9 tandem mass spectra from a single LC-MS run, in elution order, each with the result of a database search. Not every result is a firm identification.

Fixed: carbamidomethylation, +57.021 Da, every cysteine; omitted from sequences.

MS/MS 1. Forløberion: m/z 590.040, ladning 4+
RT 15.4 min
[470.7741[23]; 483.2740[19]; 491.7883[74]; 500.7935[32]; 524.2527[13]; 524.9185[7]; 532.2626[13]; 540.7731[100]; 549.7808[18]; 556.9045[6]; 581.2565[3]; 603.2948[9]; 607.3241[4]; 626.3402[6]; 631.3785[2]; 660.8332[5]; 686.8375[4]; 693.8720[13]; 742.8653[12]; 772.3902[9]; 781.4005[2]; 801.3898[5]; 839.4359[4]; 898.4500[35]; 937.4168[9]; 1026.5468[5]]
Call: TKPTQAAGPSS(ph)PQKPPTPEETK
Confidence: low
Other possibilities: TKPTQAAGPS(ph)SPQKPPTPEETK, very low; TKPT(ph)QAAGPSSPQKPPTPEETK, very low; T(ph)KPTQAAGPSSPQKPPTPEETK, very low
The site of the modification is ambiguous.
Species: Homo sapiens
Fragment matches (top candidate):
y5+ 603.2948
y11++ 626.3402
y12-H3PO4++ 660.8332
y15-H3PO4++ 781.4005
y7+ 801.3898
y8+ 898.4500
y9+ 1026.5468

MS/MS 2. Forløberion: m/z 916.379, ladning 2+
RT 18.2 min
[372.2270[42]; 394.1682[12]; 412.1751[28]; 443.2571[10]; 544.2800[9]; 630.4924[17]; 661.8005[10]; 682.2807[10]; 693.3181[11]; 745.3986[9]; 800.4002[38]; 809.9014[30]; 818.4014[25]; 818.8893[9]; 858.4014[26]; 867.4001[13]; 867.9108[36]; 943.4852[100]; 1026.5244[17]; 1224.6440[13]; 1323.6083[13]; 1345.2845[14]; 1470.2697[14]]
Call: SPGST(ph)PTT(ph)PTSSQAPQK
Confidence: low
Other possibilities: S(ph)PGSTPTT(ph)PTSSQAPQK, very low; SPGS(ph)TPTT(ph)PTSSQAPQK, very low
The site of the modification is ambiguous.
Species: Homo sapiens
Fragment matches (top candidate):
y3+ 372.2270
b5-H3PO4+ 412.1751
y4+ 443.2571
y12++ 661.8005
y7+ 745.3986
precursor-H3PO4++ 867.4001
y9+ 943.4852
y10-H3PO4+ 1026.5244
y12-H3PO4+ 1224.6440

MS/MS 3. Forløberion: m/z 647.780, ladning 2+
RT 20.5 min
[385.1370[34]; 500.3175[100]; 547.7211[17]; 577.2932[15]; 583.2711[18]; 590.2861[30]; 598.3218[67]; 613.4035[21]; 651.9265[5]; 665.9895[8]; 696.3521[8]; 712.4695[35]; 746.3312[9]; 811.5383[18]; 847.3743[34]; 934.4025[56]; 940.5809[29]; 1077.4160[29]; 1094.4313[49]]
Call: TVCSTY(ph)LQSR
Confidence: medium
Other possibilities: TVCSTYLQS(ph)R, very low
The site of the modification is ambiguous.
Species: Homo sapiens
Fragment matches (top candidate):
y8++ 547.7211
y5+ 746.3312
y6+ 847.3743
y7+ 934.4025
y8-NH3+ 1077.4160
y8+ 1094.4313

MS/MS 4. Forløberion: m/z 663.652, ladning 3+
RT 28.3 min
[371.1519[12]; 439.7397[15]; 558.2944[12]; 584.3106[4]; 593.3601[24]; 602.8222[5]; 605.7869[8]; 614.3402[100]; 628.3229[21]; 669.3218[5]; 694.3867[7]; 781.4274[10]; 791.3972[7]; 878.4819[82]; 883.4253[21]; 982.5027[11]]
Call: TDTAVQATGS(ph)VPSTPIAHR
Confidence: low
Other possibilities: TDTAVQAT(ph)GSVPSTPIAHR, low
The site of the modification is ambiguous.
Fragment matches (top candidate):
b4-H2O+ 371.1519
y8++ 439.7397
y5+ 593.3601
y12-H3PO4++ 602.8222
b7-H2O+ 669.3218
y6+ 694.3867
y7+ 781.4274
y8+ 878.4819

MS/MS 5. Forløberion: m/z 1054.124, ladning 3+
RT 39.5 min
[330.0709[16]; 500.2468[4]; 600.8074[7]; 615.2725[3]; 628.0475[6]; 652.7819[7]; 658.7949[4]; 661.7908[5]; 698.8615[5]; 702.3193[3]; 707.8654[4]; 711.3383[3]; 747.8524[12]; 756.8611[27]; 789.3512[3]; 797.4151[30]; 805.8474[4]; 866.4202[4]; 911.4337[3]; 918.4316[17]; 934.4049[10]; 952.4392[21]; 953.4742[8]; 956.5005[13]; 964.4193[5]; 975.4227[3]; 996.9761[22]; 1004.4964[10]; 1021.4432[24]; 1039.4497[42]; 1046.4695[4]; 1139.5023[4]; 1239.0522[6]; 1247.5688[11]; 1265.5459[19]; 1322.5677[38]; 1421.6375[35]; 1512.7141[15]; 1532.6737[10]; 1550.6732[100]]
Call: SLGYHGSSYSPEGVEPVS(ph)PVSS(ph)PSLTHDK
Confidence: fairly high
Other possibilities: nothing close
Mods: phosphorylation on S18 and phosphorylation on S22
Share of listed intensity explained: 71%
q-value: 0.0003
Species: Homo sapiens
Order taken from the database: S1-S7, Y9-S10, P11-E12, P16-S18, P19-S21, P23-L25, T26-K29
Fragment matches:
y4+ 500.2468
b13-H2O++ 652.7819
y12-H3PO4++ 658.7949
b13++ 661.7908
b7+ 702.3193
y14-H3PO4++ 756.8611
b8+ 789.3512
y7+ 797.4151
y14++ 805.8474
b9-H2O+ 934.4049
y9-H3PO4+ 953.4742
y8+ 964.4193
b10-H2O+ 1021.4432
b10+ 1039.4497
y11+ 1247.5688
b12+ 1265.5459
b13+ 1322.5677
b14+ 1421.6375
y14-H3PO4+ 1512.7141
b15-H2O+ 1532.6737
b15+ 1550.6732

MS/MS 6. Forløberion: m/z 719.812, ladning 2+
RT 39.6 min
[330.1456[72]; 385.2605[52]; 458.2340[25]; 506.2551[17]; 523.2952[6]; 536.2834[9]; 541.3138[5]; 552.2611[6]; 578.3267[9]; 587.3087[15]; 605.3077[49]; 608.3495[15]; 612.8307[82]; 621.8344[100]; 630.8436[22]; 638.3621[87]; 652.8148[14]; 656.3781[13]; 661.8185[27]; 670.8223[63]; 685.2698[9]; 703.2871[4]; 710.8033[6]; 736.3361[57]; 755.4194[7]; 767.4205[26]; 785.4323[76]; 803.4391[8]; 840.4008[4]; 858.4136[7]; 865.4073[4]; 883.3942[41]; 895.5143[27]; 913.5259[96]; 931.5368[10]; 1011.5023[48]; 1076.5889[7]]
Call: S(ph)PYKFPSS(ph)PLR
Confidence: fairly high
Other possibilities: S(ph)PYKFPS(ph)SPLR, very low
The site of the modification is ambiguous.
Mods: phosphorylation on S1 and phosphorylation on S8
Share of listed intensity explained: 65%
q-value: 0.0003
Species: Homo sapiens
Order taken from the database: S1-Y3, P6-S7, P9-R11
Fragment matches (top candidate):
b3-H3PO4+ 330.1456
y3+ 385.2605
b4-H3PO4+ 458.2340
y8++ 506.2551
internal PYKF 536.2834
y5-H3PO4+ 541.3138
y4+ 552.2611
b5-H3PO4+ 605.3077
y6-H3PO4+ 638.3621
precursor-H3PO4++ 670.8223
b5-H2O+ 685.2698
b5+ 703.2871
precursor-H2O++ 710.8033
y6+ 736.3361
y7-H3PO4+ 785.4323
y7-H2O+ 865.4073
y7+ 883.3942
y8-H3PO4+ 913.5259
y8+ 1011.5023
y9-H3PO4+ 1076.5889

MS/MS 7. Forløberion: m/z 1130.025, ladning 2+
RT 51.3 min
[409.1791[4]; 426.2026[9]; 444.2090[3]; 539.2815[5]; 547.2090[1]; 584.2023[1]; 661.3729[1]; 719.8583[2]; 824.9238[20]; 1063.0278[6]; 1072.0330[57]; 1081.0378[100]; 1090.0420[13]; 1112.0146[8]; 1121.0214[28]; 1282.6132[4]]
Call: ELSNS(ph)PLRENSFGSPLEFR
Confidence: fairly high
Other possibilities: nothing close
Mods: phosphorylation on S5
Share of listed intensity explained: 63%
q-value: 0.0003
Species: Homo sapiens
Order taken from the database: E1-N4, P6-L7, E9-S14, P15-R19
Fragment matches:
b4-H2O+ 426.2026
b4+ 444.2090
y5+ 661.3729
y12++ 719.8583
y14++ 824.9238
precursor-H3PO4++ 1081.0378
precursor-H2O++ 1121.0214
y11+ 1282.6132

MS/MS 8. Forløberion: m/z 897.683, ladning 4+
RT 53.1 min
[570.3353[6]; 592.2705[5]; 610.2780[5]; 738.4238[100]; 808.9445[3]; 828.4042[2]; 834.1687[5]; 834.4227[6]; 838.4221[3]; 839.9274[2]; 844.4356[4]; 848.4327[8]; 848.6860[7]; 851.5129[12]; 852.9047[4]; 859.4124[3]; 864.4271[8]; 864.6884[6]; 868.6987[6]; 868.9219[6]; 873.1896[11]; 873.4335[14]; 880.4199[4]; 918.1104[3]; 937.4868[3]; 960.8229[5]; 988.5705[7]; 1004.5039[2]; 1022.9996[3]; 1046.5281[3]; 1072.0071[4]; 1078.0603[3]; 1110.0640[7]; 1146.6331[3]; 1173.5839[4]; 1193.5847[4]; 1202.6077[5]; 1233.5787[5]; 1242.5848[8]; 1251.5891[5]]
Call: SS(ph)PQLDPLRKS(ph)PTM(ox)EQAVQTASAHLPAPAAVGR
Confidence: low
Other possibilities: S(ph)SPQLDPLRKS(ph)PTM(ox)EQAVQTASAHLPAPAAVGR, very low
The site of the modification is ambiguous.
Fragment matches (top candidate):
y6+ 570.3353
b6-H3PO4+ 610.2780
y8+ 738.4238
y17++ 808.9445
y31++++ 834.1687
y31++++ isotope 834.4227
y9+ 851.5129
precursor-H3PO4++++ 873.1896
precursor-H3PO4++++ isotope 873.4335
y19++ 937.4868
y27+++ 960.8229
y10+ 988.5705
y22-CH4SO++ 1078.0603
y22++ 1110.0640
y12+ 1146.6331
y23++ 1193.5847
b10+ 1202.6077
b23-H3PO4++ 1251.5891

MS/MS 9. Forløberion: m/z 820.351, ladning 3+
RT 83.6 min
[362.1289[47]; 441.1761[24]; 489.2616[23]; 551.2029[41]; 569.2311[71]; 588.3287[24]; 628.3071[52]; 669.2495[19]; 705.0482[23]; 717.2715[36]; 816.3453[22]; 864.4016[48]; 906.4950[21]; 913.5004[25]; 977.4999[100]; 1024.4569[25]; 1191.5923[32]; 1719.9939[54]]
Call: QQDS(ph)QPEEVM(ox)DVLEM(ox)VENVK
Confidence: fairly high
Other possibilities: nothing close
Mods: phosphorylation on S4, oxidation on M10 and oxidation on M15
Share of listed intensity explained: 52%
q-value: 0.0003
Species: Homo sapiens
Order taken from the database: Q1-M10, D11-V12, E14-M15, E17-K20
Fragment matches:
b4-H3PO4+ 441.1761
y4+ 489.2616
b5-H3PO4+ 569.2311
y5+ 588.3287
internal PEEVM(ox)D 717.2715
y7+ 864.4016
y8+ 977.4999
y10+ 1191.5923

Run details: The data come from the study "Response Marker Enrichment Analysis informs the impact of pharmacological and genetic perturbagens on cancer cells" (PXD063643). Material from Homo sapiens was analysed. This study builds and validates an enrichment method, Response Marker Enrichment Analysis, for inferring the effects of drugs on cancer cells from proteomics data. In this phosphoproteomics set, three acute myeloid leukaemia cell lines (P31/FUJ, MV4-11, HL-60) were treated with cytarabine for 2, 6 or 24 hours or left as controls, in triplicate, to build compound activity marker signatures. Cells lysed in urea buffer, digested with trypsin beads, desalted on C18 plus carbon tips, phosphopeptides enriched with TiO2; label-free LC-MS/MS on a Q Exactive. The sample: strain: P31/FUJ; material: acute myeloid leukaemia cell line cells; health: acute myeloid leukaemia; treatment: cytarabine; dose: 2 µM; time: 2 h; extract: phosphopeptide enrichment (TiO2). The enzyme used for digestion was trypsin. Mass spectrometer used: Q Exactive.